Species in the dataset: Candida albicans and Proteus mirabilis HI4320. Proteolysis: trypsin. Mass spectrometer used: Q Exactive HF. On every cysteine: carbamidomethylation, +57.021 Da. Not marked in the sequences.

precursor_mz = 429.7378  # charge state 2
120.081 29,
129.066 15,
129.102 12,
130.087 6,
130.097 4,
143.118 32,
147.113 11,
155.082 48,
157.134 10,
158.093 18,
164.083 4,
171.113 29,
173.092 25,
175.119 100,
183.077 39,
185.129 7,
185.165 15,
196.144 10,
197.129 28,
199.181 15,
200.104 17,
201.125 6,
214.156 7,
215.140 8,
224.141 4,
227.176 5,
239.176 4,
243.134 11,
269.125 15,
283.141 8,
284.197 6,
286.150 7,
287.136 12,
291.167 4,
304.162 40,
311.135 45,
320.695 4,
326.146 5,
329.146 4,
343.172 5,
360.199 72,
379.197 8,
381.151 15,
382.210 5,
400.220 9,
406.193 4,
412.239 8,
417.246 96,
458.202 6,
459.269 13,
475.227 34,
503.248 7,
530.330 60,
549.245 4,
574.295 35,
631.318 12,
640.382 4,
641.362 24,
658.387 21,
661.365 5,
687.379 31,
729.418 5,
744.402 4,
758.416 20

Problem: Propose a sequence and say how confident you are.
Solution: EAQILER
Match confidence: 99%
Close rivals: none found

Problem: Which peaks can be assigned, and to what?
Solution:
| m/z | ion |
|---|---|
| 175.119 | y1 |
| 417.246 | y3 |
| 530.330 | y4 |
| 311.135 | b3-H2O |
| 304.162 | y2 |
| 183.077 | b2-H2O |
| 173.092 | a2 |
| 641.362 | y5-NH3 |
| 658.387 | y5 |
| 158.093 | y1-NH3 |
| 200.104 | int AQ |
| 199.181 | int IL-CO |
| 287.136 | y2-NH3 |
| 243.134 | int LE |
| 400.220 | y3-NH3 |
| 215.140 | int LE-CO |
| 286.150 | y2-H2O |
| 227.176 | int IL |
| 640.382 | y5-H2O |
| 320.695 | y5-H2O²⁺ |
| 329.146 | b3 |
Apparently also in the isolation window: VALVDGQR (2+), giving b2 171.113, b3 284.197, y3 360.199, y4 475.227, y5 574.295, y6 687.379, y7 758.416